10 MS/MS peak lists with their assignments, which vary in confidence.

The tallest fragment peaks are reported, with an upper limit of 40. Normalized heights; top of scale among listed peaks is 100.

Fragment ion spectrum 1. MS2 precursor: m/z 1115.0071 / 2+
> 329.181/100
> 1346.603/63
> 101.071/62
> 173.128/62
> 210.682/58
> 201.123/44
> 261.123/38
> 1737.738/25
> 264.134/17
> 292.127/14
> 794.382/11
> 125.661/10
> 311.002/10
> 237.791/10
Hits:
1) SIQYPYMPEEGMVEEGELK [weak]
Fragment ions:
- 101.071: imm Q
- 173.128: a2
- 201.123: b2
- 261.123: internal-YP
- 264.134: internal-QY-CO
- 292.127: internal-QY
- 329.181: b3
- 1346.603: y12
- 1737.738: y15

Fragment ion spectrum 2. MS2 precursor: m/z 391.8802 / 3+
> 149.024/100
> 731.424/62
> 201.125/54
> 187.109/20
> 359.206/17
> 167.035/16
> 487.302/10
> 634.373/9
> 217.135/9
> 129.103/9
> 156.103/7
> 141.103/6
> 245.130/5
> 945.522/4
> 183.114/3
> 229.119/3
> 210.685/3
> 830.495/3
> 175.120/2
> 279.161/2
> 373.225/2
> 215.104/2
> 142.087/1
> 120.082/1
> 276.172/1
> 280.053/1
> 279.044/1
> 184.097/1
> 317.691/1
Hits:
1) DIDVPFKPSR [very strong]
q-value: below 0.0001
From protein: Aconitate hydratase A (citB, P09339)
Location: 83-92
Fragment ions:
- 120.082: imm F
- 175.120: y1
- 187.109: internal-DV-CO
- 201.125: a2
- 215.104: internal-DV
- 229.119: b2
- 245.130: y2-NH3
- 276.172: internal-FK
- 317.691: y5²⁺
- 359.206: y3
- 373.225: internal-PFK
- 487.302: y4
- 634.373: y5
- 731.424: y6
- 830.495: y7
- 945.522: y8

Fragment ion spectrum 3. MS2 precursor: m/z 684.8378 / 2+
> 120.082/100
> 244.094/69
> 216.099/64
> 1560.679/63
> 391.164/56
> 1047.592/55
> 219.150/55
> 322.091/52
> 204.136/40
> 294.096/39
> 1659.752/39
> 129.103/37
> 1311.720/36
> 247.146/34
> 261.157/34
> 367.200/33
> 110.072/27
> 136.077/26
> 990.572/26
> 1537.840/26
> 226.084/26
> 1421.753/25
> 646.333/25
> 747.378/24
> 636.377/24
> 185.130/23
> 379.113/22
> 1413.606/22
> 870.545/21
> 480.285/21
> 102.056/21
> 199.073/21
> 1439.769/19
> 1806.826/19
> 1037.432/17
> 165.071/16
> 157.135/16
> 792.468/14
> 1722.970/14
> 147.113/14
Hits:
1) M[+15.9949]C[+71.0371]GPTGVGVLYGK [strong]
From protein: Cysteine desulfurase SufS (sufS, O32164)
Location: 225-237
Fragment ions:
- 129.103: y1-H2O
- 136.077: imm Y
- 147.113: y1
- 204.136: y2
- 294.096: a2
- 322.091: b2
- 367.200: y3
- 379.113: b3
- 480.285: y4
- 636.377: y6
- 792.468: y8
- 990.572: y10
- 1047.592: y11

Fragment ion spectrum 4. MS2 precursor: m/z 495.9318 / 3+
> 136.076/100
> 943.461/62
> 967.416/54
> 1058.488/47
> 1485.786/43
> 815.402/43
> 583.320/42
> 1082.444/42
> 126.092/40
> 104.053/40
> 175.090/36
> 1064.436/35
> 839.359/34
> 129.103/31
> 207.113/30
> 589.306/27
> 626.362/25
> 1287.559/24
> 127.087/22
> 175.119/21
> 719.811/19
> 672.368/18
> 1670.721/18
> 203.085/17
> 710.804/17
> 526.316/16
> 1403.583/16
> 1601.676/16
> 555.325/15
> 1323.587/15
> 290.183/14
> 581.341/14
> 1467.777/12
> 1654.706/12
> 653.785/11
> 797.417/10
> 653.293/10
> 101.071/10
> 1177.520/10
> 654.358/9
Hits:
1) VRIPDSEYTHIR [strong]
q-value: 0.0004
From protein: Flavohemoprotein (hmp, P49852)
Location: 195-206
Fragment ions:
- 136.076: imm Y
- 175.119: y1
- 526.316: y4
- 581.341: b5
- 797.417: b7
- 943.461: b8-NH3
- 1485.786: precursor

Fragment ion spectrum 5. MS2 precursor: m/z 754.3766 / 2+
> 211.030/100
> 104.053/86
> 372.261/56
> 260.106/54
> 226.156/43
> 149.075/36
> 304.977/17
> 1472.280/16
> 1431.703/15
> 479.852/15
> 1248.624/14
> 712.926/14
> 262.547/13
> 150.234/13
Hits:
1) QMM[Oxidation]GQDRQTLKR [weak]
2) QM[Oxidation]MGQDRQTLKR [very weak]
Fragment ions under the best match:
- 104.053: imm M
- 260.106: b2
- 1248.624: y10

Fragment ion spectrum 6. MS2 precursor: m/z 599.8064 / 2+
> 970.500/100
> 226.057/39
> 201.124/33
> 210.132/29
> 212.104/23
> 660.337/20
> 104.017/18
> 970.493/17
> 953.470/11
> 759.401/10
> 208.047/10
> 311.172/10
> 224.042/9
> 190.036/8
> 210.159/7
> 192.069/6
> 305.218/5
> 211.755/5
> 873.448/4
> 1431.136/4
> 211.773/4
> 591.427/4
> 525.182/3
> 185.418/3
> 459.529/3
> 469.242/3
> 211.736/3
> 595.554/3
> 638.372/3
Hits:
1) DIPNVGEDALR [strong]
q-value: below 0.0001
From protein: DNA-directed RNA polymerase subunit beta (rpoB, P37870)
Location: 812-822
Fragment ions:
- 201.124: a2
- 311.172: internal-PNV
- 660.337: y6
- 759.401: y7
- 873.448: y8
- 953.470: y9-NH3
- 970.493: y9

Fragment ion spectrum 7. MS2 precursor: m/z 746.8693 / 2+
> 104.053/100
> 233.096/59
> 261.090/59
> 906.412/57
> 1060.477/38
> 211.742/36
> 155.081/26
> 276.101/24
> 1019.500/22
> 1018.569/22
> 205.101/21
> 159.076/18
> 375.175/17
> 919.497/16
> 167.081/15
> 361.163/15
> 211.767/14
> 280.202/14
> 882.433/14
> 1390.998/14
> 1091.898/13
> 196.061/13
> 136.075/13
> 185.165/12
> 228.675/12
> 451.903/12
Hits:
1) SGMVVIPC[+71.0371]SEMLR [strong]
From protein: Uncharacterized acyl--CoA ligase YtcI (ytcI, C0SPB0)
Location: 90-102
Fragment ions:
- 104.053: imm M
- 276.101: b3
- 375.175: b4
- 906.412: y7
- 1019.500: y8

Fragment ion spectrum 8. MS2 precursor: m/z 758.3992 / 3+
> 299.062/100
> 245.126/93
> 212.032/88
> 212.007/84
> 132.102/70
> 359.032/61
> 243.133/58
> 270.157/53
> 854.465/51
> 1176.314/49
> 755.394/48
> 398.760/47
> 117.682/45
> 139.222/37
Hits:
1) ELRDQLVPFMEGLLNKEEI [weak]
Fragment ions:
- 132.102: y1
- 243.133: b2
- 755.394: b6
- 854.465: b7

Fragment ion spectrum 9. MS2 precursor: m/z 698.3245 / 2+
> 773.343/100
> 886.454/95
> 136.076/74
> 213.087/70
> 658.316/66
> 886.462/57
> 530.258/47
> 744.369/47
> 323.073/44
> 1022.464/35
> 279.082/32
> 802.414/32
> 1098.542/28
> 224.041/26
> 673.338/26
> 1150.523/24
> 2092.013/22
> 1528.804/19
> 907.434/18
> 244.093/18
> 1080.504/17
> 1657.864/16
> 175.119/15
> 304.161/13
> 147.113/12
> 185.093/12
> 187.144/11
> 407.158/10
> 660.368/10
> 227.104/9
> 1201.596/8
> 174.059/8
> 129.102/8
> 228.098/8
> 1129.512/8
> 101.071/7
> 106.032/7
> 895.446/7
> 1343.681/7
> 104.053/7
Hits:
1) [Gln->pyro-Glu]-QGEPDPESNQALK [strong]
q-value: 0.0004
From protein: Probable transcriptional regulatory protein YeeI (yeeI, O31509)
Location: 36-48
Fragment ions:
- 101.071: imm Q
- 129.102: y1-H2O
- 147.113: y1
- 660.368: y6
- 886.462: y8
- 1098.542: y10

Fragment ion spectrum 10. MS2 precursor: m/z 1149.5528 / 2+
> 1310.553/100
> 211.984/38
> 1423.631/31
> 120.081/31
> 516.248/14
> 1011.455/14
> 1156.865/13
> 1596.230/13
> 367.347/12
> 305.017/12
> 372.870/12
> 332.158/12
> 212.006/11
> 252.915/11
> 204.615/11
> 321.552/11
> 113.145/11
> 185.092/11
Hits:
1) SPFTTIEVLPSDMGGNYDNLK [strong]
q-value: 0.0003
From protein: Lipoyl synthase (lipA, O32129)
Location: 133-153
Fragment ions:
- 120.081: imm F
- 185.092: b2
- 332.158: b3
- 516.248: b5-H2O
- 1011.455: y9
- 1310.553: y12
- 1423.631: y13

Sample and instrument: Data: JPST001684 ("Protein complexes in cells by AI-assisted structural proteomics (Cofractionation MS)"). The specimen is from Bacillus subtilis subsp. subtilis str. 168. The proteins had been digested by trypsin. Measured on Q Exactive.